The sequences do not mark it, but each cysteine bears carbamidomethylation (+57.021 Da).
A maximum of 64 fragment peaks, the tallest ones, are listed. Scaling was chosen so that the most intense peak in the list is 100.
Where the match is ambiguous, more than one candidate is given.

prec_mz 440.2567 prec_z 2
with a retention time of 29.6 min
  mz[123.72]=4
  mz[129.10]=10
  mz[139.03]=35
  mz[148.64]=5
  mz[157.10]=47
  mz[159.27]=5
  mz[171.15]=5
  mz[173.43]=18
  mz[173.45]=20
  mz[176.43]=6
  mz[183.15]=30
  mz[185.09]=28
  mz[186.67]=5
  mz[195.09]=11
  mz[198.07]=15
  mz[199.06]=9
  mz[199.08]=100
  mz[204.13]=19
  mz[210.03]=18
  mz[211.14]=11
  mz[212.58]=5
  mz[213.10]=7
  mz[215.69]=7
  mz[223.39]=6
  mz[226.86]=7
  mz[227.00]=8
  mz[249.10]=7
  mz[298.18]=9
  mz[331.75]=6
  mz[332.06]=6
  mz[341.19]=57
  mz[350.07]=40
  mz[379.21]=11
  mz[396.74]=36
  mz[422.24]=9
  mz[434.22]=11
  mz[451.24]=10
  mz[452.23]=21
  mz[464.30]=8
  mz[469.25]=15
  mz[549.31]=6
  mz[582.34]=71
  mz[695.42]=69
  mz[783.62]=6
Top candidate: SPLLQHGK
Estimated confidence: very high, 99%
PTMs: none | Formula: C39H66N12O11 | Bond coverage: 6 of 7 | Residues the ladder does not order: G7-K8
Ions assigned: 204.13 (y2), 341.19 (y3), 469.25 (y4), 582.34 (y5), 695.42 (y6), 396.74 (y7++), 185.09 (b2), 298.18 (b3), 129.10 (y1-H2O), 451.24 (y4-H2O), 452.23 (y4-NH3), 157.10 (a2), 183.15 (int PL-CO), 195.09 (int HG), 211.14 (int PL), 379.21 (int LQH)

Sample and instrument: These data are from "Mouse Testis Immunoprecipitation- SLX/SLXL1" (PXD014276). In terms of species, the sample is from Mus musculus. Testis lysate IP with SLX/SLXL1 antibody on protein A Dynabeads, on-bead trypsin digestion, C18 desalting, nano LC (C18 50 cm, 180 min gradient), Orbitrap Fusion, data-dependent CID. Sample conditions: material: testis lysate; treatment: SLX/SLXL1 antibody immunoprecipitation. Protein cleavage by trypsin. Fragmentation was done with HCD.